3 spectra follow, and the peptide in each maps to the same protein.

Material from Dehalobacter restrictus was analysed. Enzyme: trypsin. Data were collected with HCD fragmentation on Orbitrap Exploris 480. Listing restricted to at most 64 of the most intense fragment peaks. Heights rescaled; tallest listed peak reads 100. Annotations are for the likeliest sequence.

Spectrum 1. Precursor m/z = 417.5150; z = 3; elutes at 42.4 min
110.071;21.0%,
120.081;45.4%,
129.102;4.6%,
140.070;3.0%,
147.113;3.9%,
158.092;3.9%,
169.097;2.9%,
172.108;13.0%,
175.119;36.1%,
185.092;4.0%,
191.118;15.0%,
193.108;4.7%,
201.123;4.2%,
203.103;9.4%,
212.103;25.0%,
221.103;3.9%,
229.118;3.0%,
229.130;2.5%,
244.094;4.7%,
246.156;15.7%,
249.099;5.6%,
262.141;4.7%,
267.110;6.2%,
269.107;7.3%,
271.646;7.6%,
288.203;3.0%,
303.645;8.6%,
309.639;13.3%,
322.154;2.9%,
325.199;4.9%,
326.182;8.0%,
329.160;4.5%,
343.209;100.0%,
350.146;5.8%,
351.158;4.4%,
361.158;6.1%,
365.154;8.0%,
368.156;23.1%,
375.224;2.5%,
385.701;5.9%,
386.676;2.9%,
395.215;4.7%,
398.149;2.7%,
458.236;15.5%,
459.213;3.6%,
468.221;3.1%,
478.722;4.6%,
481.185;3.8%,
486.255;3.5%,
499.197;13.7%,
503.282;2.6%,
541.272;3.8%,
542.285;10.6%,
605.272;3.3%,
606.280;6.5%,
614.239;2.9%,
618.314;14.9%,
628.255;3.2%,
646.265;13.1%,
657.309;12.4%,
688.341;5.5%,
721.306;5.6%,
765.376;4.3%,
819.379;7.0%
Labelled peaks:
175.119: y1
246.156: y2
343.209: y3
172.108: y3^2
458.236: y4
605.272: y5
368.156: b3
499.197: b4
646.265: b5
158.092: y1-17
229.130: y2-17
325.199: y3-18
326.182: y3-17
541.272: y5-64
688.341: y6-64
819.379: y7-64
350.146: b3-18
481.185: b4-18
628.255: b5-18
203.103: a2
169.097: PA internal
249.099: EH-18 internal
267.110: EH internal
269.107: HM internal
398.149: EHM internal
110.071: imm H
120.081: imm F
Peptide: TEHMFM(+15.99)DPAR
How sure: near certain, 99%

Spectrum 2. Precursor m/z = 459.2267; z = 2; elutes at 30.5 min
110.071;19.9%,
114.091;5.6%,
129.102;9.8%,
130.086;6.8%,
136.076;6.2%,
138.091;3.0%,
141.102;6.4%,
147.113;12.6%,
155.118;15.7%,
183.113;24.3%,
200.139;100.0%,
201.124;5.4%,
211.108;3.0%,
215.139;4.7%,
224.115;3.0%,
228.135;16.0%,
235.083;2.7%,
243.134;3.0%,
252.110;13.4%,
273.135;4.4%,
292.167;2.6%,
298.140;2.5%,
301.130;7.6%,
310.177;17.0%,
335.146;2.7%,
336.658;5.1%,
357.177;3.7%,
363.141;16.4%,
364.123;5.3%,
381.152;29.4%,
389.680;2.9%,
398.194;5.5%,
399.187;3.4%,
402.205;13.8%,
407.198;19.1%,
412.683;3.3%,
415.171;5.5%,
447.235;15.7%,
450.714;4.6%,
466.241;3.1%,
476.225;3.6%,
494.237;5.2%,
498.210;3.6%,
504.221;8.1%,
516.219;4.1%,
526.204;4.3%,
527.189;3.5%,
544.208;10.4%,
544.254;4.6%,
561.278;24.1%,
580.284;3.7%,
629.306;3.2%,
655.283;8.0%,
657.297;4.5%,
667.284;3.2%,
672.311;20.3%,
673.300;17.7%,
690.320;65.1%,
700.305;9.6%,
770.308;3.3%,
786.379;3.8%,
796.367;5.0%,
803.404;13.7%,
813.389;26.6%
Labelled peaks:
147.113: y1
310.177: y2
447.235: y3
561.278: y4
690.320: y5
803.404: y6
402.205: y6^2
228.135: b2
357.177: b3
129.102: y1-18
130.086: y1-17
292.167: y2-18
544.254: y4-17
672.311: y5-18
673.300: y5-17
336.658: y5-18^2
786.379: y6-17
211.108: b2-17
200.139: a2
450.714: p-17^2
215.139: LE-28 internal
224.115: NH-28 internal
243.134: LE internal
252.110: NH internal
273.135: HY-28 internal
301.130: HY internal
363.141: ENH-18 internal
381.152: ENH internal
415.171: NHY internal
494.237: LENH internal
110.071: imm H
136.076: imm Y
Peptide: NLENHYK
How sure: near certain, 99%

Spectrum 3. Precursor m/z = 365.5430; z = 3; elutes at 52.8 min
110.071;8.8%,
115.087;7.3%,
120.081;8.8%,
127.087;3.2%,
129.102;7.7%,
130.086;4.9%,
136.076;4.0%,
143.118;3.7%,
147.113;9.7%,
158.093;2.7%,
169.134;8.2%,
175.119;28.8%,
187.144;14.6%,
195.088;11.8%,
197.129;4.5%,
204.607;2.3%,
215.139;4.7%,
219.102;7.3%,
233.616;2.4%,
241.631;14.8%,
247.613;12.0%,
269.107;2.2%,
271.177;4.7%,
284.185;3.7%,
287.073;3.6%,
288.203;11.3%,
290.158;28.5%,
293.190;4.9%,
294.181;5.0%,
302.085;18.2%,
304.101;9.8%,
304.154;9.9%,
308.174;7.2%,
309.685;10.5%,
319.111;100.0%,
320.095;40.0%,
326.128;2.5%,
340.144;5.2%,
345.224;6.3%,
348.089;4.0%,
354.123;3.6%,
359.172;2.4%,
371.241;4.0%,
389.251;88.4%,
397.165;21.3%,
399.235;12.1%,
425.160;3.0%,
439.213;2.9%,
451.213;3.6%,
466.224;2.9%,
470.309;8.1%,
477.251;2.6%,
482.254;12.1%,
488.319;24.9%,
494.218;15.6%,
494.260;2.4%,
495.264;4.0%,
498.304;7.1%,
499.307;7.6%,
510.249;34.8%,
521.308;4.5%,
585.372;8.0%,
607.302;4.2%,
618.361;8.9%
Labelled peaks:
175.119: y1
288.203: y2
389.251: y3
488.319: y4
585.372: y5
293.190: y5^2
340.144: b3
397.165: b4
510.249: b5
607.302: b6
304.154: b6^2
158.093: y1-17
271.177: y2-17
371.241: y3-18
470.309: y4-18
284.185: y5-18^2
482.254: a5
308.174: HGL internal
326.128: MHG internal
439.213: MHGL internal
110.071: imm H
Peptide: AMHGLPVTIR
How sure: near certain, 99%

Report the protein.
Pyruvate, phosphate dikinase (GQ588_03370, A0A857DGC1).

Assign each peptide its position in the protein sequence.
NLENHYK (312-318), TEHMFMDPAR (561-570), AMHGLPVTIR (607-616).

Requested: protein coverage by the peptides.
They cover 3% of the protein, 27 of its 887 residues.